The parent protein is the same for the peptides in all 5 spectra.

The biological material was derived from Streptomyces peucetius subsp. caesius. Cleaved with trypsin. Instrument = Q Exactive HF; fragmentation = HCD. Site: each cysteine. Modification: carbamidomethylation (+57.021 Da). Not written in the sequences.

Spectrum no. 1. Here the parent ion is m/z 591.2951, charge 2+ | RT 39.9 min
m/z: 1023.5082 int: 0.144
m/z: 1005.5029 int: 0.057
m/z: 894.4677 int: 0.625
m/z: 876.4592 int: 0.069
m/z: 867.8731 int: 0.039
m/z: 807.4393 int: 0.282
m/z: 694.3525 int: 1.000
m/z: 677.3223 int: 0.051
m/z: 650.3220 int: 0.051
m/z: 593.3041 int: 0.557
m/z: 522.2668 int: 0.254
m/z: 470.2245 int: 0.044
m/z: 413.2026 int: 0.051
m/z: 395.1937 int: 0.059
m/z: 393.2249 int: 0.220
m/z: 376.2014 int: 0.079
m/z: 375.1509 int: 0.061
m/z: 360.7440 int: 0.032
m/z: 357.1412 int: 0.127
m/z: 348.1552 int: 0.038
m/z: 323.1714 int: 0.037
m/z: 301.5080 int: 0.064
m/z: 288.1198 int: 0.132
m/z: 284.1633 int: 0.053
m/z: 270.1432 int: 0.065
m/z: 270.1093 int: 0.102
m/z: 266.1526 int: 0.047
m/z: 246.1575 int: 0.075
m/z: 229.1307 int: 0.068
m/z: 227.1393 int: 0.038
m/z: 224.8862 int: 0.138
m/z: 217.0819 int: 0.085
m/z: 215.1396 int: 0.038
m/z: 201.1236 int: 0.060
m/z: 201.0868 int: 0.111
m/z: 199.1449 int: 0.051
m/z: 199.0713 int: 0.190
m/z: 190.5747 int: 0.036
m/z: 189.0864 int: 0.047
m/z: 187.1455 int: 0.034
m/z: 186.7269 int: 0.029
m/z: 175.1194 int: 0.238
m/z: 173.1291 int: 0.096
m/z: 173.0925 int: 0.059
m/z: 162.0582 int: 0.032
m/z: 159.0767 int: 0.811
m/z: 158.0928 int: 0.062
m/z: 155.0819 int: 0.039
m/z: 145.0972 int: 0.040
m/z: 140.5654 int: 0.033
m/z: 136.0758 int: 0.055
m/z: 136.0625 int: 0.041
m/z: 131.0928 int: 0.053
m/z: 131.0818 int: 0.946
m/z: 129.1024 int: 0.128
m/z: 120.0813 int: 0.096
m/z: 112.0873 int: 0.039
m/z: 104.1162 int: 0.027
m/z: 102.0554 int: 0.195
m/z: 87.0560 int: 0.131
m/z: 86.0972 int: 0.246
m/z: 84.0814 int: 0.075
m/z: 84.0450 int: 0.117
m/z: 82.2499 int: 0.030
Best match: SAESLTAEFAR
Confidence in the match: 99%
Assigned peaks: E-18 immonium (84.0450), L/I immonium (86.0972), E immonium (102.0554), R-17 immonium (112.0873), F immonium (120.0813), a2 (131.0818), int(TA-28) (145.0972), int(TA-18) (155.0819), y1-17 (158.0928), b2 (159.0767), int(TA) (173.0925), int(SL-28) (173.1291), y1 (175.1194), int(LT-28) (187.1455), int(ES-28) (189.0864), int(ES-18) (199.0713), int(AE) (201.0868), int(SL) (201.1236), int(LT) (215.1396), int(ES) (217.0819), y2-17 (229.1307), y2 (246.1575), b3-18 (270.1093), b3 (288.1198), int(AEF) (348.1552), b4-18 (357.1412), b4 (375.1509), y3-17 (376.2014), y3 (393.2249), b5-18 (470.2245), y4 (522.2668), y5 (593.3041), y6-17 (677.3223), y6 (694.3525), y7 (807.4393), y8-18 (876.4592), y8 (894.4677), y9-18 (1005.5029), y9 (1023.5082)

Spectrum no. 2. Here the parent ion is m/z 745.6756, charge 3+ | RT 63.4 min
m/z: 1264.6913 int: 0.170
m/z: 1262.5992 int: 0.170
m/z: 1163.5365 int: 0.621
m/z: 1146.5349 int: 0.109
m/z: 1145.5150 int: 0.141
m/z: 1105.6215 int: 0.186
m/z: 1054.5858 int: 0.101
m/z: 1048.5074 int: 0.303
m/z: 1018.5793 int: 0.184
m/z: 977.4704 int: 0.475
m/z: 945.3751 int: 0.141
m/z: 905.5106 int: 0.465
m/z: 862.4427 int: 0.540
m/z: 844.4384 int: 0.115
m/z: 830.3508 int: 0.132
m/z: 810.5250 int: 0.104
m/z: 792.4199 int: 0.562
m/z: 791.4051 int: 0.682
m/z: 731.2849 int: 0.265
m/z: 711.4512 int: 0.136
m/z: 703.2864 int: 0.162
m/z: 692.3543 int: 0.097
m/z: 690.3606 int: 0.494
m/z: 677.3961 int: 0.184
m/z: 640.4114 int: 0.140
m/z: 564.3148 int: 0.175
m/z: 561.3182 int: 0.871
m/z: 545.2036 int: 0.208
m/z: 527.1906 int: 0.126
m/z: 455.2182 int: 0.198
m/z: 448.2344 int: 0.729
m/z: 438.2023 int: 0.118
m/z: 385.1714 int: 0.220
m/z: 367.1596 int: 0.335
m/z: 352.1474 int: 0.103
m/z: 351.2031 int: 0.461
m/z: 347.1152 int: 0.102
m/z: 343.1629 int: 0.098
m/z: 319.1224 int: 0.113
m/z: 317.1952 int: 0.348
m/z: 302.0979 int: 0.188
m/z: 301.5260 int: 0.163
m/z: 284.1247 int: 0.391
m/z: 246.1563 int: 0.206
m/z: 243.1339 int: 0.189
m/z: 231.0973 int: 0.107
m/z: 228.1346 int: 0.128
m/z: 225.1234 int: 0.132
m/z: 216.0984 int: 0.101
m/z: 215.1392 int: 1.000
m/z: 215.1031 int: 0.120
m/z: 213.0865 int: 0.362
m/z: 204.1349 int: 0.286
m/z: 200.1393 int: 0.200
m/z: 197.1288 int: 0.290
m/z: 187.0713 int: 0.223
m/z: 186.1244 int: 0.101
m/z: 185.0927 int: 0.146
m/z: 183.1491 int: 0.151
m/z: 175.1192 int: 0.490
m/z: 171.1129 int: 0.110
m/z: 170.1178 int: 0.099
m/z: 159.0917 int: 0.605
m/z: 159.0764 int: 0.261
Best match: EIPDATCWVDADATELMAAR
Confidence in the match: 99%
Assigned peaks: int(DA-28) (159.0764), W immonium (159.0917), y1 (175.1192), int(PD-28) (185.0927), int(DA) (187.0713), int(PD) (213.0865), int(VD) (215.1031), a2 (215.1392), b2-18 (225.1234), int(TE) (231.0973), b2 (243.1339), y2 (246.1563), int(PDA) (284.1247), int(DAD) (302.0979), y3 (317.1952), int(CW-28) (319.1224), int(CW) (347.1152), int(PDAT) (385.1714), y4 (448.2344), b4 (455.2182), int(PDATC) (545.2036), y5 (561.3182), y6 (690.3606), int(PDATCW) (731.2849), y7 (791.4051), y8-18 (844.4384), y8 (862.4427), y9 (977.4704), y10 (1048.5074), y11-18 (1145.5150), y11 (1163.5365), y12 (1262.5992)
Probable co-eluting peptide: LGTNSLLDINVFGK (2+), giving b2 (171.1129), y2 (204.1349), y3 (351.2031), y5 (564.3148), y6 (677.3961), y7 (792.4199), y8 (905.5106), y10 (1105.6215)

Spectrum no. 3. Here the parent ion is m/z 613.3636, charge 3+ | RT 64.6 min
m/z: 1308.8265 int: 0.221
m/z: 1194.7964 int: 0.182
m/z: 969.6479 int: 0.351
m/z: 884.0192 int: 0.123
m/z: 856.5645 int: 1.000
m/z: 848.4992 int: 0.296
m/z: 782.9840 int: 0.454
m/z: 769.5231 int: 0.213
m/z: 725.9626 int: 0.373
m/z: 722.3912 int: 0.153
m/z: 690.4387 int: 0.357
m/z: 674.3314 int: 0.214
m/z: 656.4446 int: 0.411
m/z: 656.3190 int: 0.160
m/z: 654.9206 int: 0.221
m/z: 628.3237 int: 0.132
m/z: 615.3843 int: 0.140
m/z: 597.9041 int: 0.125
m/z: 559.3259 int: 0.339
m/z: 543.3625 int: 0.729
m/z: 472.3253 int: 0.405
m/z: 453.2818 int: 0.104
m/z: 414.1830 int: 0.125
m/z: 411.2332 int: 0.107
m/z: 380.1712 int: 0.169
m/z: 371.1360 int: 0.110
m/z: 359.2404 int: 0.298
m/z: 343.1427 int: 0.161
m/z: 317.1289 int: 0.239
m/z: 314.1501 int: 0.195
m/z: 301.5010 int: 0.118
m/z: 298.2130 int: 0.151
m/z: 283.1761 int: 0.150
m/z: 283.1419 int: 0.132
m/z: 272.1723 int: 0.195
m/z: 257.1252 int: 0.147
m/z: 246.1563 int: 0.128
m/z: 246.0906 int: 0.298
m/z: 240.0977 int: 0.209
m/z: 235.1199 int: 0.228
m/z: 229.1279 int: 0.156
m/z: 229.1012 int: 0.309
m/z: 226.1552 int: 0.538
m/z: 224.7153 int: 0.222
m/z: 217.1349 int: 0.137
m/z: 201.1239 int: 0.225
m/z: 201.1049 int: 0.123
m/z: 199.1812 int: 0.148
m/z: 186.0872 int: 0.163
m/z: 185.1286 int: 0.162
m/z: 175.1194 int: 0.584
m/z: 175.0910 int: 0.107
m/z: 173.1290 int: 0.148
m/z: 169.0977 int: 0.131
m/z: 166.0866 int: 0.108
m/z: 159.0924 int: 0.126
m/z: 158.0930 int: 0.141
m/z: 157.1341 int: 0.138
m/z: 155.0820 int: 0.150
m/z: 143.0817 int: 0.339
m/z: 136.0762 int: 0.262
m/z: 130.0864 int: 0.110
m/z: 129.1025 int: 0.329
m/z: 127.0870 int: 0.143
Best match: AAMNAAGGPKISLLALLAR
Confidence in the match: 99%
Assigned peaks: int(GP-28) (127.0870), b2 (143.0817), int(GP) (155.0820), int(LA-28) (157.1341), y1-17 (158.0930), int(IS-28) (173.1290), y1 (175.1194), int(LA) (185.1286), int(NA) (186.0872), int(IS) (201.1239), int(PK) (226.1552), y2-17 (229.1279), int(MN) (246.0906), y2 (246.1563), int(NAA) (257.1252), int(AGGP) (283.1419), int(GPK) (283.1761), int(LLA) (298.2130), int(AMN) (317.1289), y3 (359.2404), b4-17 (371.1360), y4 (472.3253), y5 (543.3625), y11^2+ (597.9041), y13^2+ (654.9206), y6 (656.4446), y14^2+ (690.4387), y15^2+ (725.9626), y7 (769.5231), y16^2+ (782.9840), y17^2+ (848.4992), y8 (856.5645), y18^2+ (884.0192), y9 (969.6479), y11 (1194.7964), y13 (1308.8265)

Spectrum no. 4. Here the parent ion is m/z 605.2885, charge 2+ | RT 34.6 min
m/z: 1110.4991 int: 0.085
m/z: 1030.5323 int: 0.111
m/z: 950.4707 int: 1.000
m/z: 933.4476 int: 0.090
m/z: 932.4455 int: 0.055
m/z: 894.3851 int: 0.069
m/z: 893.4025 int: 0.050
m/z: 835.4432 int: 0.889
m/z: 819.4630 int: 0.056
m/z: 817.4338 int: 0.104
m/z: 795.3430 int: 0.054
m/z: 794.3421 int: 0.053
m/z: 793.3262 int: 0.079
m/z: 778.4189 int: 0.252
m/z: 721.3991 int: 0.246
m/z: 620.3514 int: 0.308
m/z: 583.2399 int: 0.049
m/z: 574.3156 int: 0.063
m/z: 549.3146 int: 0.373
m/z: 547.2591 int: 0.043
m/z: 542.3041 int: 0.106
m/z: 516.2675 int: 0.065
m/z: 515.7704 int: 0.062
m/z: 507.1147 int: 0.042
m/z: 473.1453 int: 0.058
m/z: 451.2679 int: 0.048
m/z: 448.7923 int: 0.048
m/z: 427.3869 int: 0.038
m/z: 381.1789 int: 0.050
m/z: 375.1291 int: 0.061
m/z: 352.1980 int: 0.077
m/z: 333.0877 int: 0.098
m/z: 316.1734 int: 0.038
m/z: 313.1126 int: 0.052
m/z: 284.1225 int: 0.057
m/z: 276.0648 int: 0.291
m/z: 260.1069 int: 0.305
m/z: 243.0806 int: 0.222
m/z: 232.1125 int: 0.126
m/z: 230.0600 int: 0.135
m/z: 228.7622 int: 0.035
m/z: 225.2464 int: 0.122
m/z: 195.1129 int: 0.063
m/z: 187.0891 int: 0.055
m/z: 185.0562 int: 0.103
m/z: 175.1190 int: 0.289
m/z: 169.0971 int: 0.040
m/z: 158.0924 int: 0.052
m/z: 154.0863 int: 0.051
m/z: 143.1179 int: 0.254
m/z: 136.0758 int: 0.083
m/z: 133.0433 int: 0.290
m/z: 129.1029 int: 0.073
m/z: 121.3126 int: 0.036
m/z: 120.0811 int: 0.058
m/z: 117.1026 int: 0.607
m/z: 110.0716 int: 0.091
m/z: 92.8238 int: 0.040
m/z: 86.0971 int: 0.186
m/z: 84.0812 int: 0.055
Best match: VCDGGTAGGFLR
Confidence in the match: 99%
Assigned peaks: L/I immonium (86.0971), F immonium (120.0811), C(cam) immonium (133.0433), y1-17 (158.0924), y1 (175.1190), a2 (232.1125), b2 (260.1069), int(CD) (276.0648), int(CDG) (333.0877), y7-18^2+ (352.1980), b3 (375.1291), y5 (549.3146), y6 (620.3514), y7 (721.3991), y8 (778.4189), y9-18 (817.4338), y9 (835.4432), y10-17 (933.4476), y10 (950.4707), y11 (1110.4991)

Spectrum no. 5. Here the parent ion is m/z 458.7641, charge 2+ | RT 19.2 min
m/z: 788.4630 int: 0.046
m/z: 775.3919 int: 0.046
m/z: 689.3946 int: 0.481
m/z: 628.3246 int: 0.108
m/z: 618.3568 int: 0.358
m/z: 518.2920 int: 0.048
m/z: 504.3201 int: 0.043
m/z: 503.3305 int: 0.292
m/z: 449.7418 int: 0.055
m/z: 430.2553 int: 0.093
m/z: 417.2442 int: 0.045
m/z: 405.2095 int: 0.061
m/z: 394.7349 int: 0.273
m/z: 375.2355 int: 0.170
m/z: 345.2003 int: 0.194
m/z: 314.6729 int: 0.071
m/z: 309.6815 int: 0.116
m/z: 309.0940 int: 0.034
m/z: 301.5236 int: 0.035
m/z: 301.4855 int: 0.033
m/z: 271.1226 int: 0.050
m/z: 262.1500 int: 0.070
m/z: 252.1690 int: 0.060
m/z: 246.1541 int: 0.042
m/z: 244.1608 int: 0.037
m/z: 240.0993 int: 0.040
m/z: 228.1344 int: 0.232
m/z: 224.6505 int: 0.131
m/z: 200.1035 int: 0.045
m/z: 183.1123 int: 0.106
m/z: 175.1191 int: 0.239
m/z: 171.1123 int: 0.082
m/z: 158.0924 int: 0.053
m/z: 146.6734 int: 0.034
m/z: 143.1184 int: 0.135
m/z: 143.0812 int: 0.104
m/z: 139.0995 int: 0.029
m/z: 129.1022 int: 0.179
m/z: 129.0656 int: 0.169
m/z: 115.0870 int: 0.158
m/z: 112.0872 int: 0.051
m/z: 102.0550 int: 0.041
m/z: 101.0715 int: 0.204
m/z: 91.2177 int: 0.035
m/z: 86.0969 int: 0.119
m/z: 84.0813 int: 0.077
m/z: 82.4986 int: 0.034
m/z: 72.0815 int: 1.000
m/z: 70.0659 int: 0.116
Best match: GAVADKLSR
Confidence in the match: 99%
Assigned peaks: V immonium (72.0815), K-17 immonium (84.0813), L/I immonium (86.0969), a2 (101.0715), R-17 immonium (112.0872), b2 (129.0656), int(AV-28) (143.1184), y1-17 (158.0924), int(AV) (171.1123), y1 (175.1191), b3 (228.1344), y4^2+ (252.1690), y2 (262.1500), y5^2+ (309.6815), y6^2+ (345.2003), y3 (375.2355), y7^2+ (394.7349), y8^2+ (430.2553), y4 (503.3305), y5 (618.3568), y6 (689.3946), y7 (788.4630)

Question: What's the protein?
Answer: Dihydrolipoamide acetyltransferase component of pyruvate dehydrogenase complex (OGH68_18890, A0ABY6I8J4).

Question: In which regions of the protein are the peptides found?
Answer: GAVADKLSR (279-287), EIPDATCWVDADATELMAAR (291-310), AAMNAAGGPKISLLALLAR (311-329), SAESLTAEFAR (382-392), VCDGGTAGGFLR (469-480).

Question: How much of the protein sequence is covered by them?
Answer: Covered residues: 71/496 (14%).